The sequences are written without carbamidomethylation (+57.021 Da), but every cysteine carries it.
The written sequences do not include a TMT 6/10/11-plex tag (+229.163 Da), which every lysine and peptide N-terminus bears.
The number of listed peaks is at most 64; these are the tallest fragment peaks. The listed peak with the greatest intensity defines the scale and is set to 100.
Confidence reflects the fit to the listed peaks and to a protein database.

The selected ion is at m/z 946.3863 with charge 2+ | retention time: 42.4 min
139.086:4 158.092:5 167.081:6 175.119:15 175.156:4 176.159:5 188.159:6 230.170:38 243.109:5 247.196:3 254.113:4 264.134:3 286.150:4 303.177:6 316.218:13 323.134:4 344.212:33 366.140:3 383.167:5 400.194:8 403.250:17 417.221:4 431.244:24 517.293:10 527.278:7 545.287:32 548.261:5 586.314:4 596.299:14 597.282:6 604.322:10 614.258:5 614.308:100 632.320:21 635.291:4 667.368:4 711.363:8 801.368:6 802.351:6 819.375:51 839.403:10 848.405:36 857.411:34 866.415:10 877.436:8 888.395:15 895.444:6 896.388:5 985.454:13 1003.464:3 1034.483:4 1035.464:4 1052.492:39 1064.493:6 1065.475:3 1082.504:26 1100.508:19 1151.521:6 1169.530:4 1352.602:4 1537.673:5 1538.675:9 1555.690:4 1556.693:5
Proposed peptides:
1. NSNS(+79.97)PPS(+79.97)PSSMNQR 95%
Modifications: phosphorylation on S4 and phosphorylation on S7
Mass error: +2.4 ppm
Explained intensity: 56%
Backbone bonds with an ion: 9 of 13
Neutral mass: 1890.758 Da
Order not shown by the fragments: S4-S7, P8-S9
Identified fragments: 175.119 [y1]; 303.177 [y2]; 417.221 [y3]; 548.261 [y4]; 635.291 [y5]; 819.375 [y7]; 344.212 [b1]; 431.244 [b2]; 545.287 [b3]; 158.092 [y1-NH3]; 286.150 [y2-NH3]; 400.194 [y3-NH3]; 801.368 [y7-H2O]; 802.351 [y7-NH3]; 985.454 [y9-H3PO4]; 1082.504 [y10-H3PO4]; 527.278 [b3-H2O]; 614.308 [b4-H3PO4]; 711.363 [b5-H3PO4]; 316.218 [a1]; 403.250 [a2]; 517.293 [a3]; 243.109 [NQ internal]; 230.170 [tag ion]

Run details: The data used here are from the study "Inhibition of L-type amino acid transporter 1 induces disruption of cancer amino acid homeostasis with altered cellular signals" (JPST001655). The sample was obtained from Homo sapiens. The sample: material: biliary tract cancer cells; strain: KKU-100; time: 30 min; extract: Fe(III)-IMAC phosphopeptide enrichment. Protein cleavage by trypsin. Data were collected on Q Exactive.